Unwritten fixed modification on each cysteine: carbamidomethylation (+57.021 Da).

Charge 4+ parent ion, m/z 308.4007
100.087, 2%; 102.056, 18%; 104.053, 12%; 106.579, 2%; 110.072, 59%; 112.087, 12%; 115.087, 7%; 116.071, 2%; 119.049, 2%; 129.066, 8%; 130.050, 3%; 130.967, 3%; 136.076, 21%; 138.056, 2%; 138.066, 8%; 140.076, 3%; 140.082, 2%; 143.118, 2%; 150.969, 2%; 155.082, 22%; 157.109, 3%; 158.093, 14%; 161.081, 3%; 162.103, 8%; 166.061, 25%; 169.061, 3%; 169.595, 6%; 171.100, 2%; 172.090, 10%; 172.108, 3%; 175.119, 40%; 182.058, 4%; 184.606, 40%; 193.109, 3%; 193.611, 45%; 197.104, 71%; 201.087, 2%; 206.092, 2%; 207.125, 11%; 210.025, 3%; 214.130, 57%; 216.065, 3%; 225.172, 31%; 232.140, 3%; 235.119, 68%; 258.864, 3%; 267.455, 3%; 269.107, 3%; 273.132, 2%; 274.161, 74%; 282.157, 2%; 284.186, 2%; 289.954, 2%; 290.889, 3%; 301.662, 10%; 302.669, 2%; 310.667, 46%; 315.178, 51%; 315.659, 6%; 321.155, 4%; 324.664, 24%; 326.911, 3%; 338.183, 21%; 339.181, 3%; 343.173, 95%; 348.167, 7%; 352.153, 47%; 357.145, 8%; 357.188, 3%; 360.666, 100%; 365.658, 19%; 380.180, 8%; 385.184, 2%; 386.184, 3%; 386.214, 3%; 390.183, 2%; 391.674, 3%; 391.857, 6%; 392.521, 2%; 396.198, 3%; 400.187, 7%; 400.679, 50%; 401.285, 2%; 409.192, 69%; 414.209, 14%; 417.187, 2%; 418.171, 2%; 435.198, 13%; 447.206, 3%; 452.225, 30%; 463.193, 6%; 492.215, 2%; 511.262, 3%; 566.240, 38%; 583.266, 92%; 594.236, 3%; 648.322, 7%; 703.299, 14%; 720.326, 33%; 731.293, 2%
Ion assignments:
175.119	y(1) +R
338.183	y(2) +Y
169.595	y(2)^2+
452.225	y(3) +N
583.266	y(4) +M
720.326	y(5) +H
360.666	y(5)^2+
409.192	y(6)^2+ +P
273.132	y(6)^3+
391.857	y(9)^3+ +REA
214.130	b(2) +GR
343.173	b(3) +E
172.090	b(3)^2+
414.209	b(4) +A
511.262	b(5) +P
648.322	b(6) +H
324.664	b(6)^2+
390.183	b(7)^2+ +M
447.206	b(8)^2+ +N
157.109	y(1)-H2O
158.093	y(1)-NH3
321.155	y(2)-NH3
161.081	y(2)-NH3^2+
435.198	y(3)-NH3
566.240	y(4)-NH3
703.299	y(5)-NH3
352.153	y(5)-NH3^2+
400.679	y(6)-NH3^2+
197.104	b(2)-NH3
396.198	b(4)-H2O
315.659	b(6)-H2O^2+
315.178	a(3)
386.214	a(4)
201.087	internal EA
207.125	internal PH-CO
235.119	internal PH
269.107	internal HM
357.188	internal REA
102.056	imm. E
104.053	imm. M
110.072	imm. H
112.087	imm. R-NH3
136.076	imm. Y
Candidate: GREAPHMNYR
Posterior probability: 0.99
Calculated monoisotopic mass: 1229.5724 Da; Mass error: +1.1 ppm; Bond coverage: 9 of 9; Protein match: RNA-binding protein 6 (RBM6, P78332); Observed mass: 1229.574 Da; Residues whose order the peaks leave open: none

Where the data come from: The sample was taken from Homo sapiens. The sample: strain: U2OS; material: cells; method: Q Exactive HF; fraction: F3. Digestion: trypsin. Note that fragmentation was by HCD.